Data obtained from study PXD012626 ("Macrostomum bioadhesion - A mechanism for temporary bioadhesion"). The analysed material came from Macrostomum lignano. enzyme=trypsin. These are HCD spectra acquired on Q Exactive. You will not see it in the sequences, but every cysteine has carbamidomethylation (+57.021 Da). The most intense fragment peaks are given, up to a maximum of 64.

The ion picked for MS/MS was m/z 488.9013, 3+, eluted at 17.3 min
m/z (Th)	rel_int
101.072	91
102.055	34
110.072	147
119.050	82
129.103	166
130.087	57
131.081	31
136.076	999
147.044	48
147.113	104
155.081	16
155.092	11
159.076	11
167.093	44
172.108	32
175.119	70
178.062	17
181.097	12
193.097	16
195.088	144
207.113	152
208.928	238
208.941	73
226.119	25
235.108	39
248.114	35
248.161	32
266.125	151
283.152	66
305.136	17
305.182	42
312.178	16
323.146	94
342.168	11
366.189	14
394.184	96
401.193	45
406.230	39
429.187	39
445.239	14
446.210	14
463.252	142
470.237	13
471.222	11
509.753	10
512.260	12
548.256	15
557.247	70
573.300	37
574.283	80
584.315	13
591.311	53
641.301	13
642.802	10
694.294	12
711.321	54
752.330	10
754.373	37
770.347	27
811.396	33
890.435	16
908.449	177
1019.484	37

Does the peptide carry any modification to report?
No, there is none to report.

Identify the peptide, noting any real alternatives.
YAGHQPGYQGTGTK (99%)

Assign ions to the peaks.
101.072 immonium Q
110.072 immonium H
129.103 y1-H2O
130.087 y1-NH3
131.081 int. GT-CO
136.076 immonium Y
147.113 y1
155.081 int. PG
159.076 int. GT
167.093 int. GH-CO
195.088 int. GH
207.113 a2
226.119 int. QP
235.108 b2
248.161 y2
266.125 int. HQ
305.182 y3
323.146 int. GHQ
394.184 int. AGHQ
401.193 a4
406.230 y4
429.187 b4
445.239 y5-H2O
446.210 y9-NH3²⁺
463.252 y5
509.753 y10-H2O²⁺
557.247 b5
573.300 y6-H2O
574.283 y6-NH3
591.311 y6
642.802 y13-NH3²⁺
694.294 b7-NH3
711.321 b7
754.373 y7
811.396 y8
890.435 y9-H2O
908.449 y9
1019.484 y10-NH3
Likely also present: KAQQQIEEAEHR (3+), giving y1 175.119, y2 312.178, y4 512.260, b5 584.315, y5 641.301, y6 770.347